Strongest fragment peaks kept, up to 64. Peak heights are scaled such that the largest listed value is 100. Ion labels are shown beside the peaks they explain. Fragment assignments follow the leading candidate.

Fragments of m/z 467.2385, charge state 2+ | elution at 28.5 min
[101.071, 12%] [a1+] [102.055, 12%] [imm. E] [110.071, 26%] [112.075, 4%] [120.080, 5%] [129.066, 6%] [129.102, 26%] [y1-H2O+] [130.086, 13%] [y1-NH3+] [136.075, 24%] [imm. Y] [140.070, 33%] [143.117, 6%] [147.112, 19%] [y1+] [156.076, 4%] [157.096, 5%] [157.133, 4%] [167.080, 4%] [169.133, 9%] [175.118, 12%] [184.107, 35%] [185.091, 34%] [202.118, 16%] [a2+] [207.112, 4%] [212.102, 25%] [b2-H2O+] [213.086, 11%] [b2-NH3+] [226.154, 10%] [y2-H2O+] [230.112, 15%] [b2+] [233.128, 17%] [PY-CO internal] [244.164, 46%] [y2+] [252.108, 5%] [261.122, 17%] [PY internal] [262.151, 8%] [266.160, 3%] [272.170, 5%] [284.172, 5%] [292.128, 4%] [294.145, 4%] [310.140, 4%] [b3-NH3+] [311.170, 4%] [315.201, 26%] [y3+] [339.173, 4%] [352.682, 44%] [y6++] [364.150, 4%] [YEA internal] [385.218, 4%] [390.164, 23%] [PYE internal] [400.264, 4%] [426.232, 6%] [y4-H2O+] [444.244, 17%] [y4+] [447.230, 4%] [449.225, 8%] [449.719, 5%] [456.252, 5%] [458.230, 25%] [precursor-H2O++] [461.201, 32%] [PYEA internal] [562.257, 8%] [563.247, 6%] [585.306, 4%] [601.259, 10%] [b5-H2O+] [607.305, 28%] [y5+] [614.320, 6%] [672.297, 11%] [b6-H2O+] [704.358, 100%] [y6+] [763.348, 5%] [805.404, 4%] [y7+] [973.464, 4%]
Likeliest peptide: QTPYEAPK (prob. 99%)
Modifications: none; Formula: C42H64N10O14; Calculated monoisotopic mass: 932.4603 Da; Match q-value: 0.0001; Order taken from the database: none

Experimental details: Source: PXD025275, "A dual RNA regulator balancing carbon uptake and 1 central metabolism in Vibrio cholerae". Derived from Vibrio cholerae O1 biovar El Tor str. N16961. Co-immunoprecipitation proteomics to identify proteins binding the small protein VcdP in Vibrio cholerae. Wild-type cells carrying an empty vector control or a SPA-tagged VcdP over-expression plasmid were pulled down with anti-FLAG antibody, in three replicates each. Conditions of this sample: material: cell lysate immunoprecipitate; genotype: wild type with SPA-tagged vcdP over-expression plasmid; treatment: anti-FLAG pull-down; medium: LB; time: mid-log phase. Digestion enzyme: trypsin. How were the spectra acquired? On Q Exactive Plus, using HCD.